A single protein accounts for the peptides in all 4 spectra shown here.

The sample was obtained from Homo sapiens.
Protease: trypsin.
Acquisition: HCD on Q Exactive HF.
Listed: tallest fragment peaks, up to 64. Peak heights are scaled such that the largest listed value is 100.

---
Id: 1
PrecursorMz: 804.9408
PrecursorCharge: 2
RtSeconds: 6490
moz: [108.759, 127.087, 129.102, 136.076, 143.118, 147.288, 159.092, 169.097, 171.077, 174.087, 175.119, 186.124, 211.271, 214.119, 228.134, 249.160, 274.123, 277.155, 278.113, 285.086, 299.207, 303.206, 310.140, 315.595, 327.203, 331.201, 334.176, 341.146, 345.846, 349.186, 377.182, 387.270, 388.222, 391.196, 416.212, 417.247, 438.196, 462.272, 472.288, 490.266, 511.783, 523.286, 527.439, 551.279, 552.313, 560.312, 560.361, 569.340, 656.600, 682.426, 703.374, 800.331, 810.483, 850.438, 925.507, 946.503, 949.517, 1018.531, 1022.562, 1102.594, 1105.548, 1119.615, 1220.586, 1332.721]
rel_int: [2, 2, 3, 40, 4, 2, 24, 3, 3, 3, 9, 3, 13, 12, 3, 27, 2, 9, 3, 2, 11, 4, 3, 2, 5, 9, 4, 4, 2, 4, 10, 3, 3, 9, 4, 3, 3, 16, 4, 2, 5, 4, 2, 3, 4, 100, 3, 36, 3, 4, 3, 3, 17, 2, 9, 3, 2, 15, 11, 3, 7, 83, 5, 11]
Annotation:
imm(Y)	136.076
y1	175.119
GGV internal	214.119
LGG internal	228.134
a2	249.160
b2	277.155
PPD internal	310.140
LGGV internal	327.203
b3	334.176
PDQ internal	341.146
b4	391.196
PPDQ internal	438.196
a5	462.272
y4	472.288
b5	490.266
y9^2	511.783
PPDQL internal	551.279
y5-17	552.313
y10^2	560.312
y5	569.340
y6	682.426
y7	810.483
y8	925.507
y9	1022.562
y10-17	1102.594
y10	1119.615
y13	1332.721
Top hit: YLGGVPPDQLPPSLR
Posterior probability: 0.99

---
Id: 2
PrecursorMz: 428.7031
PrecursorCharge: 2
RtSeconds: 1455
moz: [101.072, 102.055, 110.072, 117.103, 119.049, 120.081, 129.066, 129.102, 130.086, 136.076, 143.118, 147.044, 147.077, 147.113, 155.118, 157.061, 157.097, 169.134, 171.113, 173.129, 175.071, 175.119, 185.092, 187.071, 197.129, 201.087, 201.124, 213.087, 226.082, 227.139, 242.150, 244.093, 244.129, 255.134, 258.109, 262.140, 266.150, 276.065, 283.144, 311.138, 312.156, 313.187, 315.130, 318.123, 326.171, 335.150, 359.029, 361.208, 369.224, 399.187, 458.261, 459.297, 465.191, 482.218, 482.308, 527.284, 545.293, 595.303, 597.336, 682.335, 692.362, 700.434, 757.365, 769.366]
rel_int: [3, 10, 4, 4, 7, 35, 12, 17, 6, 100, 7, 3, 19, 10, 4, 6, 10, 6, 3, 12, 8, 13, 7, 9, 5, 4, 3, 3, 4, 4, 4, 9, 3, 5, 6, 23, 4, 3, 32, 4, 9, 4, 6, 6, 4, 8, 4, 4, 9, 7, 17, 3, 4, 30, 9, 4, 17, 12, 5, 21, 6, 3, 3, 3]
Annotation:
imm(F)	120.081
a2	147.077
b2-18	157.061
b2	175.071
y1	175.119
b3-18	244.093
y2-17	318.123
y2	335.150
y3-17	465.191
y3	482.218
y4	595.303
y5	682.335
y6	769.366
Top hit: SSSLFC(+57.02)R
Posterior probability: 0.99

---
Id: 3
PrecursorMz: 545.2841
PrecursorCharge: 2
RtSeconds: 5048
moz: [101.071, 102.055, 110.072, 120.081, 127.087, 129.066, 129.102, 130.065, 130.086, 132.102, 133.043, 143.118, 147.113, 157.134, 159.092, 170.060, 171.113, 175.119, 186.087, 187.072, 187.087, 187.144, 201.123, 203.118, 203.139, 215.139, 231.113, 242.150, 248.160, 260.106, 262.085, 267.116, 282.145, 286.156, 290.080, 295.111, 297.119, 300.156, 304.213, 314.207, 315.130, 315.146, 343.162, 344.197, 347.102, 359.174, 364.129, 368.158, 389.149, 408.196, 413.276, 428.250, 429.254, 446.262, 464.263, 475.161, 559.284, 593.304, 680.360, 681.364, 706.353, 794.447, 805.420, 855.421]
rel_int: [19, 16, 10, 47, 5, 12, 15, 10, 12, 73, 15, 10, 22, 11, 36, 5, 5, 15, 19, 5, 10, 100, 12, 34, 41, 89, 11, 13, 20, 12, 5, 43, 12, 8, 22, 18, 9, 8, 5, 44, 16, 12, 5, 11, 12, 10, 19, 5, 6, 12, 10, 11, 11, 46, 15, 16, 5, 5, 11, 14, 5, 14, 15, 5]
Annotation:
imm(Q)	101.071
imm(E)	102.055
y1	132.102
imm(C(cam))	133.043
a2	187.144
y2	203.139
b2	215.139
EGQ-18 internal	297.119
b3	314.207
EGQ internal	315.130
C(+57.02)EG internal	347.102
VVC(+57.02) internal	359.174
VC(+57.02)E internal	389.149
b4	413.276
C(+57.02)EGQ internal	475.161
Top hit: TLVVC(+57.02)EGQAL
Posterior probability: 0.99

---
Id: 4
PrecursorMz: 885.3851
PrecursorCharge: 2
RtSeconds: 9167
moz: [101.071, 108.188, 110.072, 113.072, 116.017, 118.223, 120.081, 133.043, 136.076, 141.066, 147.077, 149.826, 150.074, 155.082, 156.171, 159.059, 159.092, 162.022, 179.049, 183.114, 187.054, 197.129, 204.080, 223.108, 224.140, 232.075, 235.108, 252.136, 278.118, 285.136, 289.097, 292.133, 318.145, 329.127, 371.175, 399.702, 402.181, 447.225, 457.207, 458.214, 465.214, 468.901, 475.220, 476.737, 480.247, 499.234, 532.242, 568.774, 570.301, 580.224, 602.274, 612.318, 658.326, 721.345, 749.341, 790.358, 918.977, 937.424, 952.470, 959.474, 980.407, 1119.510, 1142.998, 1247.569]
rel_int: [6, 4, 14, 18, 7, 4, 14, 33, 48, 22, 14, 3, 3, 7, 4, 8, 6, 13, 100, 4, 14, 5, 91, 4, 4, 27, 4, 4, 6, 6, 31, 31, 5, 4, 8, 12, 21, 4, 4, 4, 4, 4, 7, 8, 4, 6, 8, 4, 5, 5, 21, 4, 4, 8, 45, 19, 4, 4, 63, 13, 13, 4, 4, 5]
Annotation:
imm(Q)	101.071
imm(H)	110.072
imm(F)	120.081
a1	133.043
imm(Y)	136.076
PG internal	155.082
y1	179.049
a2	204.080
b2	232.075
FH internal	285.136
C(+57.02)Q internal	289.097
y2	292.133
PGY internal	318.145
b3	329.127
PLC(+57.02) internal	371.175
y3-18	402.181
PGYF internal	465.214
PLC(+57.02)Q internal	499.234
y4	580.224
PGYFH internal	602.274
PLC(+57.02)QL internal	612.318
PGYFHF internal	749.341
y6	790.358
y7	937.424
b8	980.407
Top hit: C(+57.02)APGYFHFPLC(+57.02)QLC(+57.02)
Posterior probability: 0.99

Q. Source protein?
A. Laminin subunit alpha-5 (LAMA5, O15230).